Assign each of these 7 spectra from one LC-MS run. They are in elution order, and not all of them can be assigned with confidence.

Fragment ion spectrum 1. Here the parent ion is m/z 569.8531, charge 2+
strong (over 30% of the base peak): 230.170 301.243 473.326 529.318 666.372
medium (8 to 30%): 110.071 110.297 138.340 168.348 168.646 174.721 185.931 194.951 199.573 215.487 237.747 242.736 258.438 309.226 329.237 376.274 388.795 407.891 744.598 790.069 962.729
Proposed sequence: (tmt)-GAGGPPPK(tmt), probability 30%
Identified fragments:
230.170,cleaved tag
376.274,y1
473.326,y2
666.372,b6

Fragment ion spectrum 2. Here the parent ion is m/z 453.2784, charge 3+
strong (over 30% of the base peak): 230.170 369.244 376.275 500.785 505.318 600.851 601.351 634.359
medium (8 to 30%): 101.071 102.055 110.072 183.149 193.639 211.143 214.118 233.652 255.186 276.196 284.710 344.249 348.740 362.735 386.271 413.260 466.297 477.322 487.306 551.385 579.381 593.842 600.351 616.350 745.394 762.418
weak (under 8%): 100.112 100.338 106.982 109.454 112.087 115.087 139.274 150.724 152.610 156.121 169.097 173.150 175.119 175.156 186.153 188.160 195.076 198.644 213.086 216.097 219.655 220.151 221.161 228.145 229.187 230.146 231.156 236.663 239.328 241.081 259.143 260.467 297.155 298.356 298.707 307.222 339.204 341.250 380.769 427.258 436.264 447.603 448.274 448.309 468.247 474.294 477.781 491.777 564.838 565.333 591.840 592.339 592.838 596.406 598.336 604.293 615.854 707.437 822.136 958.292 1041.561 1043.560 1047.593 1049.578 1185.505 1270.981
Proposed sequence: (tmt)-RPLQEEK(tmt), probability 80%
Identified fragments:
101.071,Q immonium
102.055,E immonium
112.087,R-NH3 immonium
193.639,b1^2+
230.170,cleaved tag
233.652,b2-NH3^2+
298.707,b3^2+
339.204,internal PLQ
362.735,b4^2+
376.275,y1
386.271,b1
427.258,b5^2+
447.603,parent-NH3^3+
466.297,b2-NH3
468.247,internal PLQE
477.781,y6-H2O^2+
487.306,y2-H2O
491.777,b6^2+
505.318,y2
579.381,b3-NH3
596.406,b3
616.350,y3-H2O
634.359,y3
707.437,b4-NH3
745.394,y4-NH3
762.418,y4

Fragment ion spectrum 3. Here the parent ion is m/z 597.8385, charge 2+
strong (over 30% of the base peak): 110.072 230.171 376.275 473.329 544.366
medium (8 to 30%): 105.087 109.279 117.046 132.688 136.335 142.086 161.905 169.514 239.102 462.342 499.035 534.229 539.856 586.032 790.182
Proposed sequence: no reliable match

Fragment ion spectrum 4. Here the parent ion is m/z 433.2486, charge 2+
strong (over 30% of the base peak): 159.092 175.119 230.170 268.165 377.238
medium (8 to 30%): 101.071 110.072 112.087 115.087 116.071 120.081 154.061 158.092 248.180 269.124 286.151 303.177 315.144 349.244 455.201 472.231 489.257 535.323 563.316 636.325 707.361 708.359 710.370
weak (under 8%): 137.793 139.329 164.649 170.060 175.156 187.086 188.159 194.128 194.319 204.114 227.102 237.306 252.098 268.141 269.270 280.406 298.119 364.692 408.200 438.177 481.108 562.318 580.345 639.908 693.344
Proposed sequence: not identified

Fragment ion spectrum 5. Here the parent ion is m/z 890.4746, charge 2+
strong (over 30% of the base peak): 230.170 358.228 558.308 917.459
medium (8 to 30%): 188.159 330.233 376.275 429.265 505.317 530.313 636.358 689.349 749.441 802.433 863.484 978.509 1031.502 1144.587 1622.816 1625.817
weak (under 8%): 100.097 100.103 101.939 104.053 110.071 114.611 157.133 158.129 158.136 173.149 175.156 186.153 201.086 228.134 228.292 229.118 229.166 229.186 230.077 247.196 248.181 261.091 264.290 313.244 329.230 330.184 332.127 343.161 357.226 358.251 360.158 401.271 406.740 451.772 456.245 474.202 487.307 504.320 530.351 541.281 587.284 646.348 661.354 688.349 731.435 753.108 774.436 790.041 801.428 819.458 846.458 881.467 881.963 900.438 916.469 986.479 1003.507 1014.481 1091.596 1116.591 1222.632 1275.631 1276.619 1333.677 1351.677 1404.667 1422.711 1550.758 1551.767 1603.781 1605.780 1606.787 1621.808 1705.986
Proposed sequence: (tmt)-QAEMLDNLMEK(tmt), probability 99%
Identified fragments:
104.053,M immonium
201.086,internal AE
228.134,internal NL
229.118,internal LD
230.077,internal DN
230.170,cleaved tag
261.091,internal EM
330.233,a1
332.127,internal AEM
343.161,internal LDN
358.228,b1
360.158,internal MLD
376.275,y1
401.271,a2
429.265,b2
456.245,internal LDNL
474.202,internal MLDN
487.307,y2-H2O
505.317,y2
530.313,a3
541.281,b3-NH3
558.308,b3
636.358,y3
661.354,a4
689.349,b4
731.435,y4-H2O
749.441,y4
774.436,a5
802.433,b5
846.458,y5-NH3
863.484,y5
881.467,parent-H2O^2+
881.963,parent-NH3^2+
900.438,b6-NH3
917.459,b6
978.509,y6
1003.507,a7
1014.481,b7-NH3
1031.502,b7
1091.596,y7
1116.591,a8
1144.587,b8
1222.632,y8
1275.631,b9
1333.677,y9-H2O
1351.677,y9
1404.667,b10
1422.711,y10

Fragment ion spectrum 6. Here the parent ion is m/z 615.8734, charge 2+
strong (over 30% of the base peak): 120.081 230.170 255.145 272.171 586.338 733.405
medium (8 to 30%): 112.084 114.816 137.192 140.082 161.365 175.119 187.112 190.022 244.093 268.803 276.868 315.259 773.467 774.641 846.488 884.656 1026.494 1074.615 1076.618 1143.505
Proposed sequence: (tmt)-IDQFIIPR, probability 90%
Identified fragments:
120.081,F immonium
175.119,y1
230.170,cleaved tag
244.093,internal DQ
255.145,y2-NH3
272.171,y2
315.259,a1
586.338,b3
733.405,b4
773.467,y6
846.488,b5

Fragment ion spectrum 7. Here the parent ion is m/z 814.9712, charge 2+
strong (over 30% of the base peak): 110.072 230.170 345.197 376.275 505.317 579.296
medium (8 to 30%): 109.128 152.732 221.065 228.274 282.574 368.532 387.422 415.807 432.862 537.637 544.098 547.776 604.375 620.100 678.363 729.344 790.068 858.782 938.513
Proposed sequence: (tmt)-DFSVLFSVEK(tmt), probability 90%
Identified fragments:
230.170,cleaved tag
345.197,b1
376.275,y1
505.317,y2
579.296,b3
678.363,b4
938.513,b6

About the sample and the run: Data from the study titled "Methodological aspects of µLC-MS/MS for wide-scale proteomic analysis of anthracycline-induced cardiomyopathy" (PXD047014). The sample is from Oryctolagus cuniculus. Experimental condition: strain: New Zealand White; material: left ventricular myocardium; tmt channels: daunorubicin-treated and saline control, 3 animals each. Digestion protease: trypsin. Spectra from Q Exactive, fragmentation method HCD.